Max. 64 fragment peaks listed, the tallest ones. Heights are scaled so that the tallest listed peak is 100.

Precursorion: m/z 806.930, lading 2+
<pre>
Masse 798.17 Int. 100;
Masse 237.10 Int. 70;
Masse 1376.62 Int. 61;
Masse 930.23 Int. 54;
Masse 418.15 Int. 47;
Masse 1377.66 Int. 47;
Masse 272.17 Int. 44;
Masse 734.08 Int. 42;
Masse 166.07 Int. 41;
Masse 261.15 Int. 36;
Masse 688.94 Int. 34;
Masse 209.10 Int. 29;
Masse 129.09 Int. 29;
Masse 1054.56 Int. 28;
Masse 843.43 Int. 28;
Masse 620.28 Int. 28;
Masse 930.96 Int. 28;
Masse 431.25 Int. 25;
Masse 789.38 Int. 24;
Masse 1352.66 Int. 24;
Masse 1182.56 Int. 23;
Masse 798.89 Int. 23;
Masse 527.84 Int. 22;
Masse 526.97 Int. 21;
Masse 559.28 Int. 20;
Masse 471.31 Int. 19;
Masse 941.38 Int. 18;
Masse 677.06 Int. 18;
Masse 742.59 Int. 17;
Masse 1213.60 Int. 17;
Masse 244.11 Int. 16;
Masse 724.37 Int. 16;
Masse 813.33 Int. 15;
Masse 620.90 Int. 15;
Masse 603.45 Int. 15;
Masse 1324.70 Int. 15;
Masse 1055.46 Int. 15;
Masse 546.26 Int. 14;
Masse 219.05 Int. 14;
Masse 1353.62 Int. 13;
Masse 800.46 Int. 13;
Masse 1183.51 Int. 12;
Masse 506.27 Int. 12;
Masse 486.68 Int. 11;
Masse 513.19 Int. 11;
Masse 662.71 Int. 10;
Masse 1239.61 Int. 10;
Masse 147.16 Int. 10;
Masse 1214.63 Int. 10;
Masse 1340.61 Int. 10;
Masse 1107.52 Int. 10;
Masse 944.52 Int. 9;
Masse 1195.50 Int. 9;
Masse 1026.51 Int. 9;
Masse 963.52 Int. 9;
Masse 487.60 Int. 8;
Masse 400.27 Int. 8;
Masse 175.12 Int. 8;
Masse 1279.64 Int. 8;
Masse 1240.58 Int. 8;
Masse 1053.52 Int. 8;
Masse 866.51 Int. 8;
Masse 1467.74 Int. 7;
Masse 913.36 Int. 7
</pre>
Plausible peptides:
1. LNERHYGALQGLNK, 99%
PTMs: none
Molecular formula: C70H113N23O21
Matched intensity: 41%
Bonds covered: 9 of 13
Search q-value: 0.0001
Measured neutral mass: 1611.845 Da
What each peak is: y1-H2O = 129.09, y1 = 147.16, y2-NH3 = 244.11, y2 = 261.15, y4 = 431.25, b8++ = 471.31, b4 = 513.19, b9++ = 527.84, y5 = 559.28, b12++ = 677.06, b13++ = 734.08, parent-H2O++ = 798.17, y8 = 800.46, b6 = 813.33, a8 = 913.36, b8 = 941.38, y9 = 963.52, a9 = 1026.51, b9 = 1054.56, b9 iso1 = 1055.46, b10 = 1182.56, b10 iso1 = 1183.51, b11 = 1239.61, b11 iso1 = 1240.58, a12 = 1324.70, b12 = 1352.66, b12 iso1 = 1353.62

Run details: The digestion used trypsin. Data were collected with HCD fragmentation on Orbitrap Fusion. Low-resolution MS/MS; allow 0.5 m/z on fragment masses.